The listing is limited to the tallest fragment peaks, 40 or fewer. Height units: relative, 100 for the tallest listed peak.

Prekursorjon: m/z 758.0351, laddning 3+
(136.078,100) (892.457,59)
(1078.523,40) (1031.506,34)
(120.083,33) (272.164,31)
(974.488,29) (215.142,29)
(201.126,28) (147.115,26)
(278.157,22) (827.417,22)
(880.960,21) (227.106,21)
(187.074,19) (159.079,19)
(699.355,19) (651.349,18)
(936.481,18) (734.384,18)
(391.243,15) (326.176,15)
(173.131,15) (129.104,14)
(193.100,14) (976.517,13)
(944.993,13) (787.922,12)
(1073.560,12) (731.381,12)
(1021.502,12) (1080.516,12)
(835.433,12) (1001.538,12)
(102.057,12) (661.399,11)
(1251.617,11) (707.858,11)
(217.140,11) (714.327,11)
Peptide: ISFDHVQFGYGEGTDDLLMK
Est. probability: 99%
PTMs: none | Elemental formula: C102H150N24O33S | Theoretical neutral mass: 2271.0518 Da | Precursor error: +13.9 ppm | Share of listed intensity explained: 64% | Bond coverage: 13 of 19 | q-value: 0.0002 | Measured neutral mass: 2271.083 Da | Residues whose order the peaks leave open: I1-S2, F3-V6, D15-L17
Matched peaks: immonium E 102.057, immonium F 120.083, y1-H2O 129.104, immonium Y 136.078, y1 147.115, internal-GT 159.079, a2 173.131, internal-GE 187.074, b2 201.126, y2 278.157, y3 391.243, b6 699.355, y6 734.384, b7 827.417, y7 835.433, y8 892.457, b8 974.488, y9 1021.502, b9 1031.506, y10 1078.523

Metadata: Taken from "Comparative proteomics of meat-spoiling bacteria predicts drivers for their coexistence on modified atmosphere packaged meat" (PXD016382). Conditions of this sample: material: bacterial cells; medium: meat simulation medium; time: exponential growth phase. Digestion enzyme: trypsin. The instrument was Q Exactive HF-X, and the fragmentation method was HCD.